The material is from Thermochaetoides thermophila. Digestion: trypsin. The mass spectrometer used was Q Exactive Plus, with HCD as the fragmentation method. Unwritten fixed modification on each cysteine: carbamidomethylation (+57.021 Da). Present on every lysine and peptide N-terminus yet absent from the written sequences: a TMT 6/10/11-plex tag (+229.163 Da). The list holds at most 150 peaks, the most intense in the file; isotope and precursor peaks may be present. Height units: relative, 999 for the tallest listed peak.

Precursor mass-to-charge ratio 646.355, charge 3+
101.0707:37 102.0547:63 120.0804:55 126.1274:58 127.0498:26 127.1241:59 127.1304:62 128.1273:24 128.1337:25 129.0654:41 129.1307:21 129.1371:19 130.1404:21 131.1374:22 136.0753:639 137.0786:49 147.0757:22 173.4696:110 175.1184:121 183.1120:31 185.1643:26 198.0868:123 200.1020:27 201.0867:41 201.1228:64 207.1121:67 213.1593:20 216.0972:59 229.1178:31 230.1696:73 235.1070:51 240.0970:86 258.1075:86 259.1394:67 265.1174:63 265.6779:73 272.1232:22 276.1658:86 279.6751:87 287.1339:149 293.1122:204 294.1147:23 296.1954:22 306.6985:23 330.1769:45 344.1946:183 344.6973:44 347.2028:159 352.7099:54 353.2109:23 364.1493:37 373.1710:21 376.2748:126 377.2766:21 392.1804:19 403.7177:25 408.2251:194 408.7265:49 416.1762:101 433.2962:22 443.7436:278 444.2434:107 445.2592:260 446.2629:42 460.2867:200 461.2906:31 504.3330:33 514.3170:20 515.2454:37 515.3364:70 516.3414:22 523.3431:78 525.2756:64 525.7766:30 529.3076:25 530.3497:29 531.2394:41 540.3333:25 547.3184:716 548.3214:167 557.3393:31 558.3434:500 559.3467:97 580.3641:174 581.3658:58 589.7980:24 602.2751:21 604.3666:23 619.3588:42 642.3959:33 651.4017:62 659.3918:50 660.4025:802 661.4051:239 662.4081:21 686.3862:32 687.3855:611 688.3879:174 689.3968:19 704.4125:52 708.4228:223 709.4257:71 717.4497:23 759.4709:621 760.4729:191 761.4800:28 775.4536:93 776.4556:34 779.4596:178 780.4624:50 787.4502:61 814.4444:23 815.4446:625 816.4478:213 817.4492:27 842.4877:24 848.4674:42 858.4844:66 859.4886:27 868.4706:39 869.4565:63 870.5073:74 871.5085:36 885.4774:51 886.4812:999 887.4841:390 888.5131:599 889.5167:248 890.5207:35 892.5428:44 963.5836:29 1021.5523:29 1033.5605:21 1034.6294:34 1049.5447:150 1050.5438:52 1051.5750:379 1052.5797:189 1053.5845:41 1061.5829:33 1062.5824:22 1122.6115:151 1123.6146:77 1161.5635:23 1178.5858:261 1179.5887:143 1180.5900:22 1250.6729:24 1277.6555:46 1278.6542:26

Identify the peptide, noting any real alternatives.
  NTLEQAYEVLSLATR (99%)

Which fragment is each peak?
immonium Q (101.07); immonium E (102.05); reporter (126.13); reporter (127.12); reporter (127.13); reporter (128.13); reporter (128.13); reporter (129.13); reporter (129.14); reporter (130.14); reporter (131.14); immonium Y (136.08); immonium Y isotope (137.08); y1 (175.12); int LS-H2O (183.11); int VL-CO (185.16); int QA (200.10); int LS (201.12); int AY-CO (207.11); int VL (213.16); int EV (229.12); tag ion (230.17); int AY (235.11); int EQ-H2O (240.10); int EQ (258.11); y2-NH3 (259.14); int YE-CO (265.12); y2 (276.17); int YE (293.11); int YE isotope (294.11); y3-NH3 (330.18); y3 (347.20); int AYE (364.15); int YEV (392.18); b2 (445.26); b2 isotope (446.26); y4 (460.29); y4 isotope (461.29); y5-H2O (529.31); a3 (530.35); b3-H2O (540.33); y5 (547.32); y5 isotope (548.32); b3 (558.34); b3 isotope (559.35); y6-H2O (642.40); a4 (659.39); y6 (660.40); y6 isotope (661.41); y6 2nd isotope (662.41); b4 (687.39); b4 isotope (688.39); b4 2nd isotope (689.40); y7 (759.47); y7 isotope (760.47); y7 2nd isotope (761.48); a5 (787.45); b5 (815.44); b5 isotope (816.45); b5 2nd isotope (817.45); a6 (858.48); a6 isotope (859.49); b6-H2O (868.47); b6-NH3 (869.46); y8-H2O (870.51); y8-H2O isotope (871.51); b6 (886.48); b6 isotope (887.48); y8 (888.51); y8 isotope (889.52); y8 2nd isotope (890.52); a7 (1021.55); y9-H2O (1033.56); b7 (1049.54); b7 isotope (1050.54); y9 (1051.58); y9 isotope (1052.58); y9 2nd isotope (1053.58); y10 (1122.61); y10 isotope (1123.61); b8-NH3 (1161.56); b8 (1178.59); b8 isotope (1179.59); b8 2nd isotope (1180.59); y11 (1250.67); b9 (1277.66); b9 isotope (1278.65)

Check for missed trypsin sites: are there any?
The peptide contains none.